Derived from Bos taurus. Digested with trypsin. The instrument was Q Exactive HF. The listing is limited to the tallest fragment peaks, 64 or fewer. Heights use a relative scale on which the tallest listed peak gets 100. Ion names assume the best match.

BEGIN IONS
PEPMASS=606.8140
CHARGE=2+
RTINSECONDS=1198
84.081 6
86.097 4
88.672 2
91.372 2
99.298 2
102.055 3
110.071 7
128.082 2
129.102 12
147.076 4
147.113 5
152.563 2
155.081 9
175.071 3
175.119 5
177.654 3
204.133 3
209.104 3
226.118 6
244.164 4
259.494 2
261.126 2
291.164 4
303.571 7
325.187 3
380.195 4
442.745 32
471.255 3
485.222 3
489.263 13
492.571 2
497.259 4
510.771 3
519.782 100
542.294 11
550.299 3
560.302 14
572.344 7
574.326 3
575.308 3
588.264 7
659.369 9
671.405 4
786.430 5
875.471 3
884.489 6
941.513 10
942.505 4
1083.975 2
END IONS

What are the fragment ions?
147.113: y1 | 204.133: y2 | 291.164: y3 | 489.263: y5 | 560.302: y6 | 659.369: y7 | 884.489: y9 | 442.745: y9(2+) | 941.513: y10 | 471.255: y10(2+) | 519.782: y11(2+) | 175.071: b2 | 129.102: y1-18 | 542.294: y6-18 | 510.771: y11-18(2+) | 147.076: a2 | 155.081: int(PG) | 226.118: int(PQ) | 325.187: int(PQV) | 380.195: int(PGPQ) | 550.299: int(PGPQVA) | 84.081: immonium K-17

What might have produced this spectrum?
SSPGPQVAPTSGK - secure

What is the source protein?
Transmembrane protein 88 (TMEM88, A5D7M7), residues 144 to 156.

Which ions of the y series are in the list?
y1, y2, y3, y5, y6, y7, y9, y10 and y11.